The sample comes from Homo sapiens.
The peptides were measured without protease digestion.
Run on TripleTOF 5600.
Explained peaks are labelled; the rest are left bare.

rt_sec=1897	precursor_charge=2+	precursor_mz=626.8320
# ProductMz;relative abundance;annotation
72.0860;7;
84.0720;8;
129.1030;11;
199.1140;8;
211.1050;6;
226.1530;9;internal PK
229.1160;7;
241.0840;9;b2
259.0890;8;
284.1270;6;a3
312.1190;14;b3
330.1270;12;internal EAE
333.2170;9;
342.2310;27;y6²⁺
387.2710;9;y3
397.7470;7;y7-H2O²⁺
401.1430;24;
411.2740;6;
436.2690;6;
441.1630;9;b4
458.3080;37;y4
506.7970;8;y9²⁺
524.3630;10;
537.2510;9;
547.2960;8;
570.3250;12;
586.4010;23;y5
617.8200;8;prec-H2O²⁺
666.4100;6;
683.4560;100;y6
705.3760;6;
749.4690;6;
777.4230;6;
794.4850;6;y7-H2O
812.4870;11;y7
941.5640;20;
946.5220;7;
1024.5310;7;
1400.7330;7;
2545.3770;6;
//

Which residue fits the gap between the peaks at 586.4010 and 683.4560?
They sit 97.0550 apart, and that matches proline (P) (residue mass 97.0528).

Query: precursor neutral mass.
1251.649 Da, obtained as 2 × (m/z − 1.00728).

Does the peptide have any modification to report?
Reportable modification: yes; cyclisation to pyroglutamate on the N-terminus.

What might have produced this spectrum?
1. [Gln->pyro-Glu]-QEAEEPKARVL, probability 99%

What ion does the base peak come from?
The ion y6 accounts for m/z 683.4560: the last 6 residues (PKARVL), charge 1+.

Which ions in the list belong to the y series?
y3, y4, y5, y6, y7 and y9.

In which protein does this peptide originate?
M-phase inducer phosphatase 2 (CDC25B, P30305), residues 361 to 371.

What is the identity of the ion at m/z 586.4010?
The signal at m/z 586.4010 is annotated y5: the last 5 residues (KARVL), charge 1+.